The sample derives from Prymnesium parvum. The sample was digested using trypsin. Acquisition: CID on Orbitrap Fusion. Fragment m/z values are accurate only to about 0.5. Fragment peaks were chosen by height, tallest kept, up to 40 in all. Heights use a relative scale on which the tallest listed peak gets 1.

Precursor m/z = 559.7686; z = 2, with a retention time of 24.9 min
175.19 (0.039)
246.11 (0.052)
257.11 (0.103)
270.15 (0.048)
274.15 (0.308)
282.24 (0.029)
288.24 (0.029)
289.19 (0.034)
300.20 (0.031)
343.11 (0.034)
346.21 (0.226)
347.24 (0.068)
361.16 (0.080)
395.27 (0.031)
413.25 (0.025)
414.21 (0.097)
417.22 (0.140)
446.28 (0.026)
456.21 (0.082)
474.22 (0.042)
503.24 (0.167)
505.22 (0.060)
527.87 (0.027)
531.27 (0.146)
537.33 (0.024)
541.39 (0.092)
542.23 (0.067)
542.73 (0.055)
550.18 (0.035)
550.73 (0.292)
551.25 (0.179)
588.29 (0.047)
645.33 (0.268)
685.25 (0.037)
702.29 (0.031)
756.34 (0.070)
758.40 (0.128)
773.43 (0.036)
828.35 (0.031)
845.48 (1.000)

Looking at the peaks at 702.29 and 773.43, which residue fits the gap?
The two peaks differ by 71.14; this matches alanine (A), residue mass 71.04.

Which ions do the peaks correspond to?
mz,ion
175.19,y1+
289.19,y2+
346.21,y3+
417.22,y4+
531.27,y5+
645.33,y6+
758.40,y7+
845.48,y8+
503.24,y9++
274.15,b2+
361.16,b3+
474.22,b4+
588.29,b5+
702.29,b6+
773.43,b7+
828.35,y8-NH3+
414.21,y8-H2O++
343.11,b3-H2O+
456.21,b4-H2O+
685.25,b6-NH3+
756.34,b7-NH3+
246.11,a2+
446.28,a4+
550.73,p-H2O++

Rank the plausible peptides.
LC[+57.0215]SLNNAGNR (99%)

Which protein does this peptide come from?
GH16 domain-containing protein (AB1Y20_003071, A0AB34JCJ9), residues 649 to 658.

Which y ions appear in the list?
y1, y2, y3, y4, y5, y6, y7, y8 and y9.

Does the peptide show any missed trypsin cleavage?
No.